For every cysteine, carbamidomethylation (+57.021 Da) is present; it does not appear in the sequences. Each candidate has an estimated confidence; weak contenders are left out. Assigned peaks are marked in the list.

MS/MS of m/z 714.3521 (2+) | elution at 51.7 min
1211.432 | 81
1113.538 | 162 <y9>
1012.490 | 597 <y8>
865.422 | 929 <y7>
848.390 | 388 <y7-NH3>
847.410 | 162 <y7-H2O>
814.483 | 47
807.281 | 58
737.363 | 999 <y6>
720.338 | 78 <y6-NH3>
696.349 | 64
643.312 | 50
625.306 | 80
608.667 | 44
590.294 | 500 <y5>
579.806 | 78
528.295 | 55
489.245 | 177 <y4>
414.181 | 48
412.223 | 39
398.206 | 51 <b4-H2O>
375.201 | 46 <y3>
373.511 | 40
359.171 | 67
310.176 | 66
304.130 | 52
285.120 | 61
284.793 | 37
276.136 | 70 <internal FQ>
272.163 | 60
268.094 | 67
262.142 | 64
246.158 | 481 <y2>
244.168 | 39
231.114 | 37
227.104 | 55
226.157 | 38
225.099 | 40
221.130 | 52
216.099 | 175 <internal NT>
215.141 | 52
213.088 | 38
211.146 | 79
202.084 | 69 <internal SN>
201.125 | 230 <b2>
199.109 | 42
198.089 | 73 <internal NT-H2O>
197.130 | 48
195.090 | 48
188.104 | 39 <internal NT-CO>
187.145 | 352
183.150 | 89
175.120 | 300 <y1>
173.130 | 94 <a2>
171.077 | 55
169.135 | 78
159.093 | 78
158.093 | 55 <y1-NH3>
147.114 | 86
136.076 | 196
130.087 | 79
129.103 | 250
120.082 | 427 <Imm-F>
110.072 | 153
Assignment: LSNTFQFTNEAR
P(correct): 99%
PTMs: none
Theoretical neutral mass: 1426.6841 Da
Explained intensity: 66%
Protein match: Cold shock domain-containing protein E1 (CSDE1, O75534)
Protein positions: 337-348
Protein's organism: Homo sapiens
Neutral mass: 1426.690 Da
Residues whose order the peaks leave open: L1-S2

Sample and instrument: The specimen is from Homo sapiens. The data were collected using HCD fragmentation.